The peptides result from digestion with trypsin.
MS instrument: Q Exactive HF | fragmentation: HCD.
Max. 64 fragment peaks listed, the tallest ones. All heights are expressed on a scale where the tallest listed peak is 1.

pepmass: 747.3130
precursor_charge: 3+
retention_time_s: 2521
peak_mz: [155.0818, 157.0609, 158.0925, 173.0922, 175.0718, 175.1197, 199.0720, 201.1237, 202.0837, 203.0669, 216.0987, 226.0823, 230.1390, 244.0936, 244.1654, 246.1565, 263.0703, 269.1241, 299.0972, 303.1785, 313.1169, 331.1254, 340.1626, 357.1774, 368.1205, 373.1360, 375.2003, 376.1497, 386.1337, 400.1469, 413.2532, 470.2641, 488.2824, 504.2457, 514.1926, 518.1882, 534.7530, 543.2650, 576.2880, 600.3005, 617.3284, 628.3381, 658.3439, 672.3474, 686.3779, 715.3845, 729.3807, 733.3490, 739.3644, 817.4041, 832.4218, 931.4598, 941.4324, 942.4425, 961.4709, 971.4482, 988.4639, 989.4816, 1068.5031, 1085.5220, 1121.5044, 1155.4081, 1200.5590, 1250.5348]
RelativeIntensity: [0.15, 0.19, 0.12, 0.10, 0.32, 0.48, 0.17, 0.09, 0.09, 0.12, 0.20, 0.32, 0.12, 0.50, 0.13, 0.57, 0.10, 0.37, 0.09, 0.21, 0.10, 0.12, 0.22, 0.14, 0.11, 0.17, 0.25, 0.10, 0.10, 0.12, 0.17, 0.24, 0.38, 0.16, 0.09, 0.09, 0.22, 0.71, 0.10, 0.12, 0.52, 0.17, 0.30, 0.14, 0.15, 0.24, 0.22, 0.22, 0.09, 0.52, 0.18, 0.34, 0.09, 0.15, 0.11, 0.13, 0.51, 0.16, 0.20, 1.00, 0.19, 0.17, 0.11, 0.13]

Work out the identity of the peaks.
155.08: internal PG; 157.06: b2-H2O; 158.09: y1-NH3; 175.07: b2; 175.12: y1; 202.08: internal NS; 203.07: internal SD; 244.09: b3-H2O; 246.16: y2; 269.12: internal PGN; 331.13: b4-H2O; 340.16: internal PGNA; 375.20: y3; 488.28: y4; 534.75: y10-NH3++; 543.27: y10++; 600.30: y5-NH3; 617.33: y5; 817.40: y7; 931.46: y8; 971.45: y9-NH3; 988.46: y9; 1068.50: y10-NH3; 1085.52: y10; 1155.41: b13; 1200.56: y11

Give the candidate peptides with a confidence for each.
SSSSSGGSSDNSDPGNAEEIEAR
Confidence in the match: 99%

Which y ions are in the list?
y1, y2, y3, y4, y5, y7, y8, y9, y10 and y11.